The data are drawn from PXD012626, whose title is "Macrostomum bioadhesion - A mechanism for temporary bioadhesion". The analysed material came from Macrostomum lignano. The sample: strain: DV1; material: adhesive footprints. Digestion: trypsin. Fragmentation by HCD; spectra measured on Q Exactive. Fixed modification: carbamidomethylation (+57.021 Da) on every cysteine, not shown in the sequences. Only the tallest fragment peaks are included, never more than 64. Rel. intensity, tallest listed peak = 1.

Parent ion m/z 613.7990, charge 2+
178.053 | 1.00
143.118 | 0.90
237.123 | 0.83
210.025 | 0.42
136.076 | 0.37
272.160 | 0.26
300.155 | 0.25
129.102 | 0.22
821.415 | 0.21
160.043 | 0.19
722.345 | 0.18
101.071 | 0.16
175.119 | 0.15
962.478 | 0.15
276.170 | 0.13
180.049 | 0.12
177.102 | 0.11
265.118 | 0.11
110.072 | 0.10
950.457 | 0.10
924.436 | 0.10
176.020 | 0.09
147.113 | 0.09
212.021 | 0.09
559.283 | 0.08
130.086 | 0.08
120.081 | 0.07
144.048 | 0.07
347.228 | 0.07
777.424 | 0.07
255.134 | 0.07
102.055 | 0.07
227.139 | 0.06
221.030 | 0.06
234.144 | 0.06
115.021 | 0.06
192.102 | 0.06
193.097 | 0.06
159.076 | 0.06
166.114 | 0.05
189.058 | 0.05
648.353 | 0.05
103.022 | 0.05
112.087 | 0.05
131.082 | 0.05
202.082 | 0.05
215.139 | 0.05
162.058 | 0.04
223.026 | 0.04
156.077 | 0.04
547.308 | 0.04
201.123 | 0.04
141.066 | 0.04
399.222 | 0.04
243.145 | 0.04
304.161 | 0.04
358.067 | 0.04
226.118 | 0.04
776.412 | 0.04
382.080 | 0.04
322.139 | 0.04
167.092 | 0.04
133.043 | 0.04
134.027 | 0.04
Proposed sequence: TYGEQTAELSK (secure, 99%)
Modifications: none | Elemental formula: C52H83N13O21 | Theoretical neutral mass: 1225.5826 Da | Mass error: +0.7 ppm | Matched intensity: 28% | Backbone bonds with an ion: 8 of 10 | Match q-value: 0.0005 | Measured neutral mass: 1225.583 Da
Identified fragments:
178.053 | 1.00 ?
143.118 | 0.90 ?
237.123 | 0.83 a2
210.025 | 0.42 ?
136.076 | 0.37 Y immonium
272.160 | 0.26 ?
300.155 | 0.25 ?
129.102 | 0.22 y1-H2O
821.415 | 0.21 ?
160.043 | 0.19 ?
722.345 | 0.18 ?
101.071 | 0.16 Q immonium
175.119 | 0.15 ?
962.478 | 0.15 y9
276.170 | 0.13 ?
180.049 | 0.12 ?
177.102 | 0.11 ?
265.118 | 0.11 b2
110.072 | 0.10 ?
950.457 | 0.10 ?
924.436 | 0.10 ?
176.020 | 0.09 ?
147.113 | 0.09 y1
212.021 | 0.09 ?
559.283 | 0.08 ?
130.086 | 0.08 y1-NH3
120.081 | 0.07 ?
144.048 | 0.07 ?
347.228 | 0.07 y3
777.424 | 0.07 ?
255.134 | 0.07 ?
102.055 | 0.07 E immonium
227.139 | 0.06 ?
221.030 | 0.06 ?
234.144 | 0.06 y2
115.021 | 0.06 ?
192.102 | 0.06 ?
193.097 | 0.06 ?
159.076 | 0.06 ?
166.114 | 0.05 ?
189.058 | 0.05 ?
648.353 | 0.05 y6
103.022 | 0.05 ?
112.087 | 0.05 ?
131.082 | 0.05 ?
202.082 | 0.05 ?
215.139 | 0.05 ?
162.058 | 0.04 ?
223.026 | 0.04 ?
156.077 | 0.04 ?
547.308 | 0.04 y5
201.123 | 0.04 ?
141.066 | 0.04 ?
399.222 | 0.04 ?
243.145 | 0.04 ?
304.161 | 0.04 ?
358.067 | 0.04 ?
226.118 | 0.04 ?
776.412 | 0.04 y7
382.080 | 0.04 ?
322.139 | 0.04 b3
167.092 | 0.04 ?
133.043 | 0.04 ?
134.027 | 0.04 ?